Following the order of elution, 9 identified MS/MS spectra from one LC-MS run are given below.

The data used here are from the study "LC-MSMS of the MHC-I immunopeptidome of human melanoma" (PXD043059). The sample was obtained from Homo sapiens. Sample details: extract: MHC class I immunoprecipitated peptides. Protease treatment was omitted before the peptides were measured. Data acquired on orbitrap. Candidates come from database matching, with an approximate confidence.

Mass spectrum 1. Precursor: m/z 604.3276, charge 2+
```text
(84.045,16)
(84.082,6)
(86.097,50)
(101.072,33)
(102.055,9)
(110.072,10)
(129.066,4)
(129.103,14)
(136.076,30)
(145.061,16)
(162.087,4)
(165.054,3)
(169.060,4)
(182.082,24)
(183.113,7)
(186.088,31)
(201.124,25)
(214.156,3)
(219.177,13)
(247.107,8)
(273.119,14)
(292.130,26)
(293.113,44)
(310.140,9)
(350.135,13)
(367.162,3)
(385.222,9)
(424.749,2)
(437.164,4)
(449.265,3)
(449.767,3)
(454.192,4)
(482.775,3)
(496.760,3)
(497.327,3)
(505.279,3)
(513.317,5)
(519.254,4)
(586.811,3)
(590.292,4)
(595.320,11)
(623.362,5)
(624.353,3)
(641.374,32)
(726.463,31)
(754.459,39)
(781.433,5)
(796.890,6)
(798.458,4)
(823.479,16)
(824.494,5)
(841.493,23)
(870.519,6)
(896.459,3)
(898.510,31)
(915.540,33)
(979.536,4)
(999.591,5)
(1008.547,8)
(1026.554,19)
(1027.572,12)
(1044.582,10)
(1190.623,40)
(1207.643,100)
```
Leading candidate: EVRKQISGQY (99%)
PTMs: none | Matched intensity: 74% | Bond coverage: 8 of 9 | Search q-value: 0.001 | Neutral mass: 1206.641 Da
Annotated peaks: 182.082 [y1]; 310.140 [y2]; 367.162 [y3]; 454.192 [y4]; 979.536 [y8]; 385.222 [b3]; 513.317 [b4]; 641.374 [b5]; 754.459 [b6]; 841.493 [b7]; 898.510 [b8]; 449.767 [b8^2]; 292.130 [y2-18]; 293.113 [y2-17]; 350.135 [y3-17]; 437.164 [y4-17]; 623.362 [b5-18]; 624.353 [b5-17]; 823.479 [b7-18]; 1008.547 [b9-18]; 505.279 [b9-17^2]; 102.055 [a1]; 201.124 [a2]; 726.463 [a6]; 870.519 [a8]; 595.320 [parent-18^2]; 1207.643 [parent]; 145.061 [internal-SG]; 186.088 [internal-GQ]; 273.119 [internal-SGQ]; 84.045 [imm. E-18]; 84.082 [imm. K-17]; 86.097 [imm. L/I]; 101.072 [imm. Q]; 136.076 [imm. Y]

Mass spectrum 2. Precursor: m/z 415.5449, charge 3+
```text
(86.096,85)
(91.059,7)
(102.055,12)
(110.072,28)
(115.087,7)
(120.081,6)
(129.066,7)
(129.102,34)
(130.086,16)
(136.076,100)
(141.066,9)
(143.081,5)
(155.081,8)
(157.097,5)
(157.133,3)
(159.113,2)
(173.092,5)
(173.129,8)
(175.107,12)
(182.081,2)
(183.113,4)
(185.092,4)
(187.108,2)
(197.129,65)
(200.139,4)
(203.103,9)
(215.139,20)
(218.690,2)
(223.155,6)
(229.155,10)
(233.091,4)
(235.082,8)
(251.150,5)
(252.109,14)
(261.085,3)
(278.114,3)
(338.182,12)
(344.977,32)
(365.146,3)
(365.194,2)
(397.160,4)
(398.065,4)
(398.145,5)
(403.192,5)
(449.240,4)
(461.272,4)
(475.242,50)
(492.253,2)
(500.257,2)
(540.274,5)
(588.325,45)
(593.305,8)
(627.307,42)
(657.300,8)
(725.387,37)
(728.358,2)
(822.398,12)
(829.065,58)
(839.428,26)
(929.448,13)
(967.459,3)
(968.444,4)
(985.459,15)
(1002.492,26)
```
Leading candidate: ELYNHIHRY (99%)
PTMs: none | Matched intensity: 53% | Bond coverage: 7 of 8 | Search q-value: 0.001 | Neutral mass: 1243.613 Da
Annotated peaks: 182.081 [y1]; 338.182 [y2]; 475.242 [y3]; 588.325 [y4]; 725.387 [y5]; 839.428 [y6]; 1002.492 [y7]; 657.300 [b5]; 822.398 [y6-17]; 985.459 [y7-17]; 102.055 [a1]; 215.139 [a2]; 223.155 [internal-HI-28]; 251.150 [internal-HI]; 252.109 [internal-NH]; 278.114 [internal-YN]; 365.194 [internal-NHI]; 86.096 [imm. L/I]; 110.072 [imm. H]; 136.076 [imm. Y]

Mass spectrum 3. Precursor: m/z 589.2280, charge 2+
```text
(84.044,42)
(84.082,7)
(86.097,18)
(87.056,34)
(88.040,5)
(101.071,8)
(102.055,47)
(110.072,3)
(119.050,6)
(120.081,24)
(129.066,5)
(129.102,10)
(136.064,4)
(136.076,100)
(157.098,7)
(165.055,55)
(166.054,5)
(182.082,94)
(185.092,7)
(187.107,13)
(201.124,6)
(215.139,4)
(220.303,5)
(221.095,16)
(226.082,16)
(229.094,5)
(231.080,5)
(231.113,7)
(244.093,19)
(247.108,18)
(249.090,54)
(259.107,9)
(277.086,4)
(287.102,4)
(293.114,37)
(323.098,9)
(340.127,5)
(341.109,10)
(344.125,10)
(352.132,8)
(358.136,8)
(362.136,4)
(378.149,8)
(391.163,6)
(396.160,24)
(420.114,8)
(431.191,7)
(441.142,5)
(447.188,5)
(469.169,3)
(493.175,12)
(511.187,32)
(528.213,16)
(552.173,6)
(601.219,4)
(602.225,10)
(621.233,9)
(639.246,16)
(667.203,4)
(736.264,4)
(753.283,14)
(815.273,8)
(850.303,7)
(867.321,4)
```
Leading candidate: M[Oxidation]TFDQNNEY (99%)
PTMs: oxidation on M1 | Matched intensity: 66% | Bond coverage: 6 of 8 | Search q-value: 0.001 | Neutral mass: 1176.441 Da
Annotated peaks: 182.082 [y1]; 249.090 [b2]; 396.160 [b3]; 511.187 [b4]; 639.246 [b5]; 753.283 [b6]; 293.114 [y2-18]; 185.092 [b2-64]; 231.080 [b2-18]; 378.149 [b3-18]; 447.188 [b4-64]; 493.175 [b4-18]; 621.233 [b5-18]; 736.264 [b6-17]; 850.303 [b7-17]; 221.095 [a2]; 229.094 [internal-NN]; 244.093 [internal-DQ]; 358.136 [internal-DQN]; 391.163 [internal-FDQ]; 84.044 [imm. E-18]; 87.056 [imm. N]; 88.040 [imm. D]; 101.071 [imm. Q]; 102.055 [imm. E]; 120.081 [imm. F]; 136.076 [imm. Y]

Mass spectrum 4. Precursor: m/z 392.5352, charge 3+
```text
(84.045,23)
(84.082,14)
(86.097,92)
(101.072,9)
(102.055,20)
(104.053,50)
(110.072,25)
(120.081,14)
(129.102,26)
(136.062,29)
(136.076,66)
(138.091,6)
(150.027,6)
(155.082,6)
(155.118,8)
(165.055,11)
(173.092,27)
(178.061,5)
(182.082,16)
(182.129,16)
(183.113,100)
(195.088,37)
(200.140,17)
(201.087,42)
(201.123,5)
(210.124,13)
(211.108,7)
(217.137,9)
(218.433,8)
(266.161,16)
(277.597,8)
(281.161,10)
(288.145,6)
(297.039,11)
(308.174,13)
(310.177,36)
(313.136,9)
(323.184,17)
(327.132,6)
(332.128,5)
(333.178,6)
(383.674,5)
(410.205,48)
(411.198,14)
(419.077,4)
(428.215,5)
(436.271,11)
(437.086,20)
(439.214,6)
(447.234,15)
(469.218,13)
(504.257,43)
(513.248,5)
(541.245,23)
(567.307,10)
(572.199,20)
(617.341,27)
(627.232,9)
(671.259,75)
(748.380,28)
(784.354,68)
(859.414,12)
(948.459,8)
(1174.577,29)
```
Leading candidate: QVAEMLGHKY (99%)
PTMs: none | Matched intensity: 57% | Bond coverage: 8 of 9 | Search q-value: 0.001 | Neutral mass: 1174.584 Da
Annotated peaks: 182.082 [y1]; 310.177 [y2]; 447.234 [y3]; 504.257 [y4]; 617.341 [y5]; 748.380 [y6]; 439.214 [y7^2]; 948.459 [y8]; 428.215 [b4]; 859.414 [y7-18]; 210.124 [b2-18]; 211.108 [b2-17]; 281.161 [b3-18]; 410.205 [b4-18]; 541.245 [b5-18]; 101.072 [a1]; 200.140 [a2]; 173.092 [internal-AE-28]; 195.088 [internal-GH]; 201.087 [internal-AE]; 266.161 [internal-HK]; 308.174 [internal-LGH]; 323.184 [internal-GHK]; 332.128 [internal-AEM]; 84.045 [imm. E-18]; 84.082 [imm. K-17]; 86.097 [imm. L/I]; 102.055 [imm. E]; 104.053 [imm. M]; 110.072 [imm. H]; 136.076 [imm. Y]

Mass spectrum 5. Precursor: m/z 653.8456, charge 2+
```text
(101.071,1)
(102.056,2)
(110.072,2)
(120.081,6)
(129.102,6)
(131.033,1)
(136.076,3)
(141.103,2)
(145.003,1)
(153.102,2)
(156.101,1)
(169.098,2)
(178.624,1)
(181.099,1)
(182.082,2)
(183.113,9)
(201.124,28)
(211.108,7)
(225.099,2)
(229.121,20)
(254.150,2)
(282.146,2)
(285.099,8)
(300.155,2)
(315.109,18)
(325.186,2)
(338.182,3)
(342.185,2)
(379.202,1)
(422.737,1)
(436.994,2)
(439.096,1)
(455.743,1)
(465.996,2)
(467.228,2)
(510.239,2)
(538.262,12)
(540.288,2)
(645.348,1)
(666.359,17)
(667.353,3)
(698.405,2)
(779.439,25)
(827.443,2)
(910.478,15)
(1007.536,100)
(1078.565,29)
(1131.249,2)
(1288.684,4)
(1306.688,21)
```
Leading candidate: EVAPMLKAREY (98%)
PTMs: none | Matched intensity: 77% | Bond coverage: 8 of 10 | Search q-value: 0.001 | Neutral mass: 1305.677 Da
Annotated peaks: 182.082 [y1]; 467.228 [y3]; 538.262 [y4]; 666.359 [y5]; 779.439 [y6]; 910.478 [y7]; 455.743 [y7^2]; 1007.536 [y8]; 1078.565 [y9]; 229.121 [b2]; 300.155 [b3]; 211.108 [b2-18]; 282.146 [b3-18]; 379.202 [b4-18]; 510.239 [b5-18]; 102.056 [a1]; 201.124 [a2]; 1306.688 [parent]; 141.103 [internal-AP-28]; 169.098 [internal-AP]; 342.185 [internal-PML]; 136.076 [imm. Y]

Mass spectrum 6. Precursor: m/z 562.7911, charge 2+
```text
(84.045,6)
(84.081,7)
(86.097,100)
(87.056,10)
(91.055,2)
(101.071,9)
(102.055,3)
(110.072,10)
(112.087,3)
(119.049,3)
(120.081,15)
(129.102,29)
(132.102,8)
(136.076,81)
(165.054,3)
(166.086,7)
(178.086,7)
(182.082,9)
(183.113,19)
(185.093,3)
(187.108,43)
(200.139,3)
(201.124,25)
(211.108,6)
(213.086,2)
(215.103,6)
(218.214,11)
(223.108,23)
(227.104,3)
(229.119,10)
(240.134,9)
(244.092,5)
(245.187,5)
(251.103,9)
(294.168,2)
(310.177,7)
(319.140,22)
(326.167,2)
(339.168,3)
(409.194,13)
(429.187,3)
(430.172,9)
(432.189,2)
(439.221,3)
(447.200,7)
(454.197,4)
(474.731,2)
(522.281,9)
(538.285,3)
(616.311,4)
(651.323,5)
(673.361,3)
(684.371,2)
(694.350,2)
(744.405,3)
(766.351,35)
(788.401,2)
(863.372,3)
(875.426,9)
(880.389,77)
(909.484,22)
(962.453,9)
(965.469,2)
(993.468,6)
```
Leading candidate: RHDLEDNLL (99%)
PTMs: none | Matched intensity: 38% | Bond coverage: 7 of 8 | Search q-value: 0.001 | Neutral mass: 1123.568 Da
Annotated peaks: 132.102 [y1]; 245.187 [y2]; 294.168 [b2]; 409.194 [b3]; 522.281 [b4]; 651.323 [b5]; 326.167 [b5^2]; 766.351 [b6]; 880.389 [b7]; 863.372 [b7-17]; 432.189 [b7-17^2]; 84.045 [imm. E-18]; 86.097 [imm. L/I]; 87.056 [imm. N]; 102.055 [imm. E]; 110.072 [imm. H]; 112.087 [imm. R-17]

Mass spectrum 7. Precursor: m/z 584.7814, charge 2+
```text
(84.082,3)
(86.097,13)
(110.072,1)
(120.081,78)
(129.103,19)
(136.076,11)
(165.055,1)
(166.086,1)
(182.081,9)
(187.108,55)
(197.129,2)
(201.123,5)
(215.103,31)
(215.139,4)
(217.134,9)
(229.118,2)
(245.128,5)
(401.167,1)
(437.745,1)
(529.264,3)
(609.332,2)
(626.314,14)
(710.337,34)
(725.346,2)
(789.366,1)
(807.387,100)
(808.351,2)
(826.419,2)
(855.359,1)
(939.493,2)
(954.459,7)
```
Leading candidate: DVFPPDSTKY (90%)
PTMs: none | Matched intensity: 85% | Bond coverage: 4 of 9 | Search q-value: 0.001 | Neutral mass: 1167.548 Da
Annotated peaks: 182.081 [y1]; 710.337 [y6]; 807.387 [y7]; 954.459 [y8]; 215.103 [b2]; 187.108 [a2]; 217.134 [internal-FP-28]; 245.128 [internal-FP]; 401.167 [internal-PDST]; 529.264 [internal-PDSTK]; 626.314 [internal-PPDSTK]; 84.082 [imm. K-17]; 120.081 [imm. F]; 136.076 [imm. Y]

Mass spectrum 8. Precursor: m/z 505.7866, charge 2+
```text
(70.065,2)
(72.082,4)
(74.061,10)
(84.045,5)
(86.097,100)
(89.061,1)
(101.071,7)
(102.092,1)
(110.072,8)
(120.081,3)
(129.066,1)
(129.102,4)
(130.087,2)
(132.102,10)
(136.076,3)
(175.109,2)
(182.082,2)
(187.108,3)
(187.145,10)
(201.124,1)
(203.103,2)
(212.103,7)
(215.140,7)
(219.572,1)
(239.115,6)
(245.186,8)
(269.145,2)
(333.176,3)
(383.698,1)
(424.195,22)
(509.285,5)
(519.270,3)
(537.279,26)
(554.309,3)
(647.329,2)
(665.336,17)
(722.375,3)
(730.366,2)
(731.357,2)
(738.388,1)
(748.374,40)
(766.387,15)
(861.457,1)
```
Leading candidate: HTANIQTLI (99%)
PTMs: none | Matched intensity: 87% | Bond coverage: 6 of 8 | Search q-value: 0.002 | Neutral mass: 1009.559 Da
Annotated peaks: 132.102 [y1]; 245.186 [y2]; 239.115 [b2]; 424.195 [b4]; 537.279 [b5]; 269.145 [b5^2]; 665.336 [b6]; 333.176 [b6^2]; 766.387 [b7]; 383.698 [b7^2]; 519.270 [b5-18]; 647.329 [b6-18]; 748.374 [b7-18]; 861.457 [b8-18]; 509.285 [a5]; 738.388 [a7]; 187.145 [internal-TL-28]; 215.140 [internal-TL]; 74.061 [imm. T]; 84.045 [imm. Q-17]; 86.097 [imm. L/I]; 101.071 [imm. Q]; 110.072 [imm. H]

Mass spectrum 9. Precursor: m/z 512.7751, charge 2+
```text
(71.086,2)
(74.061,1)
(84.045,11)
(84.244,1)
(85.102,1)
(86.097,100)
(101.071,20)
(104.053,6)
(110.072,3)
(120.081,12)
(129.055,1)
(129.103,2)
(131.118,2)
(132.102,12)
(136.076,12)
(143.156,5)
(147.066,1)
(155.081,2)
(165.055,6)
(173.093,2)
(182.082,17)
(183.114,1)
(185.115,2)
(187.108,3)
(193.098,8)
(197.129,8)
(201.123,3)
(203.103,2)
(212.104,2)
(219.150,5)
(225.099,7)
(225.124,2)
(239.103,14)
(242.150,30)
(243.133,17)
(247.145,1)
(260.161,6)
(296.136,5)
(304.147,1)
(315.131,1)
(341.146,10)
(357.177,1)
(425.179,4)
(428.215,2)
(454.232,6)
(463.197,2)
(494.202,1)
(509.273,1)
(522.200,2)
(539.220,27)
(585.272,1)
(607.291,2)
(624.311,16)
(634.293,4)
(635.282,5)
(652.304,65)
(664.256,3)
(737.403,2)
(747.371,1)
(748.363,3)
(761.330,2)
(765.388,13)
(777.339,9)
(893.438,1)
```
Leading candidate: SHAENILQI (99%)
PTMs: none | Matched intensity: 68% | Bond coverage: 7 of 8 | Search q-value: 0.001 | Neutral mass: 1023.536 Da
Annotated peaks: 132.102 [y1]; 260.161 [y2]; 225.099 [b2]; 296.136 [b3]; 425.179 [b4]; 539.220 [b5]; 652.304 [b6]; 765.388 [b7]; 893.438 [b8]; 242.150 [y2-18]; 243.133 [y2-17]; 522.200 [b5-17]; 634.293 [b6-18]; 635.282 [b6-17]; 747.371 [b7-18]; 748.363 [b7-17]; 624.311 [a6]; 315.131 [internal-AEN]; 357.177 [internal-ENI]; 428.215 [internal-AENI]; 84.045 [imm. E-18]; 86.097 [imm. L/I]; 101.071 [imm. Q]; 110.072 [imm. H]